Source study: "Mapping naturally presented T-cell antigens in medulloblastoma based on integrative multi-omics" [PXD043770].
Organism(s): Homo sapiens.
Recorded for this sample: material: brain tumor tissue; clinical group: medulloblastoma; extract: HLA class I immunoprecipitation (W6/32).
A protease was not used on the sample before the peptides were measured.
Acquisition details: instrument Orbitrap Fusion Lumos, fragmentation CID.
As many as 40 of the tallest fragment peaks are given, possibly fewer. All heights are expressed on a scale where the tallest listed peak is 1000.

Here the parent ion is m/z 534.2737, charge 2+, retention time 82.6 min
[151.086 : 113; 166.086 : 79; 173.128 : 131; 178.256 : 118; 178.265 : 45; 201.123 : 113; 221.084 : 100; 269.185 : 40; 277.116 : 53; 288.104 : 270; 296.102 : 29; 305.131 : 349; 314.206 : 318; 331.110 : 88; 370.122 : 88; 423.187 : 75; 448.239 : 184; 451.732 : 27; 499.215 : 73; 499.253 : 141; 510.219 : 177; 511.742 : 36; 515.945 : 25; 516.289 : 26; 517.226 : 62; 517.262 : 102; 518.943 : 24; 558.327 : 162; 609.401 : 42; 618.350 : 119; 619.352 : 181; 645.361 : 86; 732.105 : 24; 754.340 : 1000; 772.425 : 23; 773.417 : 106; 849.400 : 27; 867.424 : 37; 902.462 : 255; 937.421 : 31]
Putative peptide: TVLPFSQEF [99%]
Calculated monoisotopic mass: 1066.5335 Da; Mass error: -0.6 ppm; Bonds covered: 6 of 8; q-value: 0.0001; Protein: Cytoplasmic FMR1-interacting protein 1 (CYFIP1, Q7L576); Position in protein: 867-875
Fragment ions: 166.086 = y1; 423.187 = y3; 510.219 = y4; 754.340 = y6; 867.424 = y7; 201.123 = b2; 314.206 = b3; 558.327 = b5; 645.361 = b6; 773.417 = b7; 902.462 = b8; 277.116 = y2-H2O; 173.128 = a2